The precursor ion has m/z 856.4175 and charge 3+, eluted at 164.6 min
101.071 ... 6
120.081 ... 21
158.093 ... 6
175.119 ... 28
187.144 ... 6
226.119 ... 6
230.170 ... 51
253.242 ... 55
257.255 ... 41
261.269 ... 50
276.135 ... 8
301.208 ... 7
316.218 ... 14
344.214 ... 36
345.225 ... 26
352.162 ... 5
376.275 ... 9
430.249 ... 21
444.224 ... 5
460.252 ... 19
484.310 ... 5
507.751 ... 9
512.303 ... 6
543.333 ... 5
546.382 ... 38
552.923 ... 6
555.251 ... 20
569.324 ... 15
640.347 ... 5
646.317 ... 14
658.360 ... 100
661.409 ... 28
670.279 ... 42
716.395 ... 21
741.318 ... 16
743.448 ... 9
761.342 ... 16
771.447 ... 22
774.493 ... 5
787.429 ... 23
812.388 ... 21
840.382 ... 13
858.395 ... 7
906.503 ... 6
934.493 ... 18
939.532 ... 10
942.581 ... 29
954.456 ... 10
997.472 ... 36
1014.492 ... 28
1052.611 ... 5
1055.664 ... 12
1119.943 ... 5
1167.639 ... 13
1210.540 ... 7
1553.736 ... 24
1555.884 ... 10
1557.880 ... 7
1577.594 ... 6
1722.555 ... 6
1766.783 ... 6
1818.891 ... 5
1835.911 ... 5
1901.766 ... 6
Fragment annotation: 120.081 (Imm-F), 158.093 (y1-NH3), 175.119 (y1), 226.119 (internal PAG), 230.170 (tag ion), 276.135 (internal AGF), 316.218 (a1), 344.214 (b1), 345.225 (y3), 444.224 (internal PAGFA), 460.252 (y4), 484.310 (a3), 507.751 (y9++), 512.303 (b3), 555.251 (internal PRDAD), 569.324 (b4), 646.317 (y6), 670.279 (internal PRDADD), 716.395 (b5), 761.342 (y7), 787.429 (b6), 906.503 (a7), 934.493 (b7), 997.472 (y9-NH3), 1014.492 (y9), 1553.736 (b12)
Candidate: (+229.16)-NPAGFAFVEFEDPRDADDAVR
Assignment confidence: 99%
PTMs: a TMT 6/10/11-plex tag on the N-terminus; Molecular formula: C111[13C]4H168N29[15N]O37; Mass error: +0.6 ppm; Bond coverage: 12 of 20; Source protein: Splicing factor, arginine/serine-rich 7 (MGAL_10B074313, A0A8B6DCD8); Residues whose order the peaks leave open: P2-A3, V8-D12, P13-R14, A16-D17, A19-V20

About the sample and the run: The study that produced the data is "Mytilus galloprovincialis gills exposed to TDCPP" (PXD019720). Organism of origin: Mytilus galloprovincialis. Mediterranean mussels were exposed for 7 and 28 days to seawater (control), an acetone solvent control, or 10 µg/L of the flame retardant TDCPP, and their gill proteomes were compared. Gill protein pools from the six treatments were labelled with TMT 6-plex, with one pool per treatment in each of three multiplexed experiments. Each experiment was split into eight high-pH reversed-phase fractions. Conditions of this sample: run type: fraction series; material: gills; mixed conditions: control, solvent control (acetone) and TDCPP 10 µg/L at 7 and 28 days; extract: high pH reversed-phase peptide fraction; fraction: fraction 4. Proteolytic enzyme: trypsin. Instrument for these spectra: LTQ Orbitrap Elite.